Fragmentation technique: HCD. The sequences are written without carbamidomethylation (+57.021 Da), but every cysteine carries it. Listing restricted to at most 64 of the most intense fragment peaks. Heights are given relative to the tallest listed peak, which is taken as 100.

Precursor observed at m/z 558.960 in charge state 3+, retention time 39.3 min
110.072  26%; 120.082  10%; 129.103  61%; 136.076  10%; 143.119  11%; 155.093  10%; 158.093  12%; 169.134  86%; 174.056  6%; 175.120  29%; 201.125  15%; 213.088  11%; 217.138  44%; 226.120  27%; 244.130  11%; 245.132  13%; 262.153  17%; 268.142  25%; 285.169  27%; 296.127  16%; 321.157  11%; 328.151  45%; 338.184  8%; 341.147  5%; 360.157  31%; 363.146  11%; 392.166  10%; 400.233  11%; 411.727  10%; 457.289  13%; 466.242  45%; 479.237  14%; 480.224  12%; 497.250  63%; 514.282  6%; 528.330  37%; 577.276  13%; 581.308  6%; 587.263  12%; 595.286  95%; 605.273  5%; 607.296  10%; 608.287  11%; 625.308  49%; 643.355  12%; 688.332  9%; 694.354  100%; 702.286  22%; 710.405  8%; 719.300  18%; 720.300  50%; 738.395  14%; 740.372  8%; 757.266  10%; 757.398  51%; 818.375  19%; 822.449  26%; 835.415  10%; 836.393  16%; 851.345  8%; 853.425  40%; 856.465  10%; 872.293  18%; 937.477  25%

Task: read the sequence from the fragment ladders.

In neutral form, the 3+ precursor at m/z 558.960 has a mass of 1673.858 Da.

y series, read from the C-terminus, starting from water plus a proton (19.018):
y1 175.120: +156.102 = R
y2 338.184: +163.064 = Y
y3 466.242: +128.058 = Q
y4 595.286: +129.044 = E
y5 694.354: +99.068 = V
y6 822.449: +128.095 = K
y7 937.477: +115.028 = D
Whole peptide (MH+) minus the last y ion: 737.39 = a gap, left open

The b series goes from the N-terminus, and its starting value is a proton (1.007):
b2 285.169: +284.162 = a gap, perhaps Q + R
b4 497.250: +212.081 = a gap, perhaps D + P
b5 625.308: +128.058 = Q
b6 738.395: +113.087 = L/I
b7 853.425: +115.030 = D

Sequence with mass gaps: [284.162][212.081]QLDKVEQYR. Any L could be I.

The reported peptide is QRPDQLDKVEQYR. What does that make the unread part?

- QR: calculated 284.160, observed 284.162
- PD: calculated 212.080, observed 212.081
Whole peptide: calculated 1673.849 Da, measured 1673.858.

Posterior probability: 99%
Fragment annotation:
694.354 y5+
595.286 y4+
497.250 b4+
625.308 b5+
466.242 y3+
853.425 b7+
175.120 y1+
285.169 b2+
822.449 y6+
268.142 b2-NH3+
937.477 y7+
836.393 b7-NH3+
738.395 b6+
479.237 b4-H2O+
577.276 y4-H2O+
480.224 b4-NH3+
158.093 y1-NH3+
244.130 internal DK
321.157 y2-NH3+
213.088 internal PD
608.287 b5-NH3+
607.296 b5-H2O+
136.076 imm. Y
835.415 b7-H2O+
411.727 y6++
338.184 y2+
341.147 internal PDQ